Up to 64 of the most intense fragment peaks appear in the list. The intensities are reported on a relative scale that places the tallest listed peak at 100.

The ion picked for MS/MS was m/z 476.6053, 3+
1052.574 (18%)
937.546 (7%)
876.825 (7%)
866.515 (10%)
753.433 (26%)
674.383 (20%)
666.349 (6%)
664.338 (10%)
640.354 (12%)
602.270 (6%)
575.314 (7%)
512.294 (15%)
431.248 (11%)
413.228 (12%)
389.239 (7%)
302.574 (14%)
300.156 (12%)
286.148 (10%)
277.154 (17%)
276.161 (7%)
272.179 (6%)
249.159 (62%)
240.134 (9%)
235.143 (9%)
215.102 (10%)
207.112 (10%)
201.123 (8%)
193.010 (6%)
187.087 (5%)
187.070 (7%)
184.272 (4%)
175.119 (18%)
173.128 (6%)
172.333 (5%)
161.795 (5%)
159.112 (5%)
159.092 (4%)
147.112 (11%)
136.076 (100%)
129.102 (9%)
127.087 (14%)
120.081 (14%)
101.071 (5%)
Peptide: LYVDALLQVHTR (99%)
PTMs: none
Theoretical neutral mass: 1426.7932 Da
Precursor mass error: +0.6 ppm
Bond coverage: 9 of 11
Protein match: Cullin-1 (ASPBRDRAFT_194556, A0A1L9UPP8)
Location: 353-364
Species: Aspergillus brasiliensis
Stretches of unproven order: L1-Y2, H10-T11
Assignments:
1052.574 (18%) y9
937.546 (7%) y8
876.825 (7%) ?
866.515 (10%) y7
753.433 (26%) y6
674.383 (20%) ?
666.349 (6%) ?
664.338 (10%) ?
640.354 (12%) y5
602.270 (6%) ?
575.314 (7%) ?
512.294 (15%) y4
431.248 (11%) ?
413.228 (12%) y3
389.239 (7%) ?
302.574 (14%) ?
300.156 (12%) internal DAL
286.148 (10%) ?
277.154 (17%) b2
276.161 (7%) ?
272.179 (6%) ?
249.159 (62%) a2
240.134 (9%) ?
235.143 (9%) ?
215.102 (10%) internal VD
207.112 (10%) ?
201.123 (8%) ?
193.010 (6%) ?
187.087 (5%) ?
187.070 (7%) internal DA
184.272 (4%) ?
175.119 (18%) y1
173.128 (6%) ?
172.333 (5%) ?
161.795 (5%) ?
159.112 (5%) ?
159.092 (4%) ?
147.112 (11%) ?
136.076 (100%) Imm-Y
129.102 (9%) ?
127.087 (14%) ?
120.081 (14%) ?
101.071 (5%) Imm-Q

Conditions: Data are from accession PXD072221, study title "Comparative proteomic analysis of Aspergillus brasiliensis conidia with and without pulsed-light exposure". Sample origin: Aspergillus brasiliensis CBS 101740. Proteins briefly migrated in SDS-PAGE, excised as a single band, cysteines alkylated, trypsin digested; label-free LC-MS/MS on a Q Exactive HF. Recorded for this sample: strain: CBS 101740; material: conidia; treatment: untreated control; dose: 0 J/cm2. Protease for the digest: trypsin. Run on Q Exactive HF.